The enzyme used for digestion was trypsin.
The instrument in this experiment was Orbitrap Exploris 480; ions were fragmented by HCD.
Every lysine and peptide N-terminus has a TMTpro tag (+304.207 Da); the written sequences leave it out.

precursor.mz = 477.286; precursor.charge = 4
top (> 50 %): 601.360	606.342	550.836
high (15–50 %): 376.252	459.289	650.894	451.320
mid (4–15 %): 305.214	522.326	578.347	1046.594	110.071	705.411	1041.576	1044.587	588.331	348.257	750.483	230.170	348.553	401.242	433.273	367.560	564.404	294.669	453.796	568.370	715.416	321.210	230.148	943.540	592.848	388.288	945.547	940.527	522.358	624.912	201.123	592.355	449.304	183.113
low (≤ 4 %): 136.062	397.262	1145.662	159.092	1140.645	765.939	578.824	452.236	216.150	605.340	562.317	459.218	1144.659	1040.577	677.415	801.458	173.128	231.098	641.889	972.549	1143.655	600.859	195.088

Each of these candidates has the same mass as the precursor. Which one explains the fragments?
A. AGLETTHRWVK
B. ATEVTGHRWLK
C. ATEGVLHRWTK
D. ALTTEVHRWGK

B.

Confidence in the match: 0.99
Fragment ions: 110.07 (Imm-H), 159.09 (Imm-W), 173.13 (VT-CO internal), 183.11 (VT-H2O internal), 195.09 (GH internal), 201.12 (VT internal), 231.10 (TE internal), 305.21 (cleaved tag), 348.26 (a1), 348.55 (y5³⁺), 367.56 (y6³⁺), 376.25 (b1), 401.24 (y7³⁺), 449.30 (a2), 451.32 (y1), 452.24 (TGHR internal), 453.80 (y4²⁺), 459.29 (b2-H2O), 522.33 (y5²⁺), 550.84 (y6²⁺), 564.40 (y2), 578.35 (a3), 578.82 (b8²⁺), 588.33 (b3-H2O), 592.36 (y7-H2O²⁺), 592.85 (y7-NH3²⁺), 601.36 (y7²⁺), 606.34 (b3), 641.89 (y8-H2O²⁺), 650.89 (y8²⁺), 677.42 (a4), 705.41 (b4), 715.42 (y9²⁺), 750.48 (y3), 765.94 (y10²⁺)